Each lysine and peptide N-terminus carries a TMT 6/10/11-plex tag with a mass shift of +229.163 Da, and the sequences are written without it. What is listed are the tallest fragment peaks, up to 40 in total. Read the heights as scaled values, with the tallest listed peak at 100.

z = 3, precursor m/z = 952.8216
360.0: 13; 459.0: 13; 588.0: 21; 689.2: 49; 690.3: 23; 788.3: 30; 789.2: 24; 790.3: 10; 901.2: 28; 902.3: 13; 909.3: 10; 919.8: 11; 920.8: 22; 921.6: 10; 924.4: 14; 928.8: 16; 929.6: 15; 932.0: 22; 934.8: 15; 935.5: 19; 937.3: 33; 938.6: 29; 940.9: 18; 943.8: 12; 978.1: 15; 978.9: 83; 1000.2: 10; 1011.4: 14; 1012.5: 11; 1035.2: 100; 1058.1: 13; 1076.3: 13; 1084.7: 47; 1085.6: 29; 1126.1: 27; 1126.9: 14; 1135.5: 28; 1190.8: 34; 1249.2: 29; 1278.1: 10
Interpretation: GALNGQGALNSQEEEEVIVTEVGQR (confidence 90%)
Modifications: only the fixed ones
Elemental formula: C116[13C]4H199N34[15N]O45
Error: -1.2 ppm
Species: Homo sapiens
Labelled peaks: y3 (360.0); y4 (459.0); y5 (588.0); y6 (689.2); y6 iso1 (690.3); y7 (788.3); y8 (901.2); y8 iso1 (902.3); b16-H2O^2+ (919.8); b16^2+ (928.8); b17^2+ (978.9); y9 (1000.2); b9 (1011.4); b9 iso1 (1012.5); b18^2+ (1035.2); b19^2+ (1084.7); b20-H2O^2+ (1126.1); b20^2+ (1135.5); b21-H2O^2+ (1190.8); b22^2+ (1249.2)

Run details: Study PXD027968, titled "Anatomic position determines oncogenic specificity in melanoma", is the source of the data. Origin (species): Homo sapiens. Sample details: strain: WM3918; material: melanoma cells; genotype: CRKL overexpression; extract: anti-V5 immunoprecipitation; multiplexed groups: V5-tagged CRKL bait (6 replicates) and untagged CRKL control (5 replicates). Enzyme: trypsin. The mass spectrometer used was Orbitrap Fusion Lumos, with CID as the fragmentation method. Fragment m/z values are accurate only to about 0.5.